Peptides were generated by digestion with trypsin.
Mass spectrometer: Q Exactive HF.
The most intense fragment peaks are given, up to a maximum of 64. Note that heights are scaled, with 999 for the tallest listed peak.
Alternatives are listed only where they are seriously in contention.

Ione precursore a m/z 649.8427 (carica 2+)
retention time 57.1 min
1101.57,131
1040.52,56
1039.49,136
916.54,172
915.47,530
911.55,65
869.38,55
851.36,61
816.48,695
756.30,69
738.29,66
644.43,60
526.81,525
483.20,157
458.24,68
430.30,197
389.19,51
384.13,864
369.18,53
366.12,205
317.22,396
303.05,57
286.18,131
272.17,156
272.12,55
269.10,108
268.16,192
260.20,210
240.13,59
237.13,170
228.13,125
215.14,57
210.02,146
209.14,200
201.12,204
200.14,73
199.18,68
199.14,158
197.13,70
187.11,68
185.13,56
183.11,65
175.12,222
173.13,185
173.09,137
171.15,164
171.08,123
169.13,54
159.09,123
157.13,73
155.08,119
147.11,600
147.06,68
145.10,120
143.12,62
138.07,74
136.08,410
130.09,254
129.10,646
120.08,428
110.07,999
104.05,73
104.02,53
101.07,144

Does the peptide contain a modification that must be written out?
No modification to report.

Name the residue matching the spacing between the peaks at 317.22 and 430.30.
Observed 113.08, residue mass 113.08, matched to leucine or isoleucine (L/I).

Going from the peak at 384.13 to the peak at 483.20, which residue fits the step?
The residue mass of valine (V) is 99.07, which matches the gap of 99.07.

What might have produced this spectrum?
1) DMHVGDTIIGIK (99%)

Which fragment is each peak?
147.11 y1, 260.20 y2, 317.22 y3, 430.30 y4, 644.43 y6, 816.48 y8, 526.81 y10++, 384.13 b3, 483.20 b4, 756.30 b7, 869.38 b8, 1039.49 b10, 129.10 y1-H2O, 130.09 y1-NH3, 366.12 b3-H2O, 738.29 b7-H2O, 197.13 internal-TI-H2O, 209.14 internal-HV-CO, 215.14 internal-TI, 237.13 internal-HV, 269.10 internal-MH, 272.12 internal-VGD, 104.05 immonium M, 110.07 immonium H

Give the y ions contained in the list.
y1, y2, y3, y4, y6, y8 and y10.

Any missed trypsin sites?
None.